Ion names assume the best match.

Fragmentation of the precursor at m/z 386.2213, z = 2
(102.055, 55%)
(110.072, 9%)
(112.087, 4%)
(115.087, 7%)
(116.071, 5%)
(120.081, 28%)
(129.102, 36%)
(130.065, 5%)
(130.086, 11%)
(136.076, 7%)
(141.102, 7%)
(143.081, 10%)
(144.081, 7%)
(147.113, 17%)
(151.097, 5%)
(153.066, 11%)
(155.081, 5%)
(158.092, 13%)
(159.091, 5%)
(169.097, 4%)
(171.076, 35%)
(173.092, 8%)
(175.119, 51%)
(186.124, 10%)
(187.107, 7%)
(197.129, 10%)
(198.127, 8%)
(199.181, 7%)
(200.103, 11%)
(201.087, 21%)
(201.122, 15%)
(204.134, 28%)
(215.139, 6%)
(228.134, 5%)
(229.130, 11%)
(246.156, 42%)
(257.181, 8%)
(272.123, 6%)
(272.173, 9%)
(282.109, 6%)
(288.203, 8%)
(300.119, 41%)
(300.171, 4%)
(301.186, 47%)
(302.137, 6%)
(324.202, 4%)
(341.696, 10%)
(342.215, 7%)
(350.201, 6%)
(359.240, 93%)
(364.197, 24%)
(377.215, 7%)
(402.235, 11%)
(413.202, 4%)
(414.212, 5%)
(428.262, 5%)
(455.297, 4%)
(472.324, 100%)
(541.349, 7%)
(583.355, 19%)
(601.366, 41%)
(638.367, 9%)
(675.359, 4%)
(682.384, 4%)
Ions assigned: {"y1": 175.119, "y2": 246.156, "y3": 359.240, "y4": 472.324, "y5": 601.366, "y5^2": 301.186, "b2": 171.076, "b3": 300.119, "b4": 413.202, "y1-NH3": 158.092, "y2-NH3": 229.130, "y3-NH3": 342.215, "y4-NH3": 455.297, "y5-H2O": 583.355, "b2-H2O": 153.066, "b3-H2O": 282.109, "a2": 143.081, "a3": 272.123, "precursor-H2O^2": 377.215, "internal AE-CO": 173.092, "internal AE": 201.087, "Imm-E": 102.055, "Imm-R-NH3": 112.087}
Hits:
- [+27.9949]-AAEILAR (0.45)
- [+27.9949]-AAELLAR (0.45)
The I/L forms fit the peaks equally well.

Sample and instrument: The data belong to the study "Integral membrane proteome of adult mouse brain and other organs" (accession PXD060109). The sample under study is from Mus musculus. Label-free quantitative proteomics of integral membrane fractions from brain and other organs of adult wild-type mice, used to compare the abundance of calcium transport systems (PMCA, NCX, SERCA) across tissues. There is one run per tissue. Experimental condition: genotype: wild type; material: kidney; extract: integral membrane fraction (carbonate-extracted); time: adult. Protease for the digest: trypsin.